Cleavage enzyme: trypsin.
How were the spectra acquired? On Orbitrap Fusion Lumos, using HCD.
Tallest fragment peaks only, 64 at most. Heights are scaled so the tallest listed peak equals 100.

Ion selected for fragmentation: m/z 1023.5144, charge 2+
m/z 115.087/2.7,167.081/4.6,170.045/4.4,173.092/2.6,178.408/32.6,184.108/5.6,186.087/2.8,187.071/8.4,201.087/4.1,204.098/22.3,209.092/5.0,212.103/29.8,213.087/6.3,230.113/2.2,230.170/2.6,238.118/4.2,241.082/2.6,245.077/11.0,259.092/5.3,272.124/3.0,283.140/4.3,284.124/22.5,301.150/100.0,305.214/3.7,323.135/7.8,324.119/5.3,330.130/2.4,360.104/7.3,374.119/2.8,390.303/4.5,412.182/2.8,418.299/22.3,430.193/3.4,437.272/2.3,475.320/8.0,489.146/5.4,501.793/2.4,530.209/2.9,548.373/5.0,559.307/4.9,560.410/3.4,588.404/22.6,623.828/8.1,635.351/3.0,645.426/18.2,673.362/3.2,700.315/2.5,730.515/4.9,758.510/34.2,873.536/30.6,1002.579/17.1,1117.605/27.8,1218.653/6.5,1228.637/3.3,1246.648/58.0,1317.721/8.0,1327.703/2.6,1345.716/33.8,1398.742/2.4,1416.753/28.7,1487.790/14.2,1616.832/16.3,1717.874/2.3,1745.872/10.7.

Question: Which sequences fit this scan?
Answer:
* (tmtpro)-LGLGIDEDEVAAEEPNA (confidence 99%)

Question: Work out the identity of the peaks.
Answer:
173.092 → AE-CO internal
184.108 → PN-CO internal
186.087 → y2-H2O
187.071 → y2-NH3
201.087 → AE internal
204.098 → y2
212.103 → PN internal
241.082 → EE-H2O internal
245.077 → DE internal
259.092 → EE internal
272.124 → AAE internal
283.140 → y3-H2O
284.124 → y3-NH3
301.150 → y3
305.214 → intact tag
330.130 → AEE internal
360.104 → DED internal
374.119 → EDE internal
390.303 → a1
412.182 → y4-H2O
418.299 → b1
430.193 → y4
475.320 → b2
489.146 → DEDE internal
560.410 → a3
588.404 → b3
645.426 → b4
730.515 → a5
758.510 → b5
873.536 → b6
1002.579 → b7
1117.605 → b8
1218.653 → a9
1228.637 → b9-H2O
1246.648 → b9
1317.721 → a10
1327.703 → b10-H2O
1345.716 → b10
1398.742 → b11-H2O
1416.753 → b11
1487.790 → b12
1616.832 → b13
1717.874 → a14
1745.872 → b14

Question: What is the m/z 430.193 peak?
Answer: mz=430.193; ion=y4; description=the last 4 residues (EPNA), charge 1+

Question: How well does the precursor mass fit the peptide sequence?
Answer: Expected m/z 1023.5135; deviation +0.8 ppm.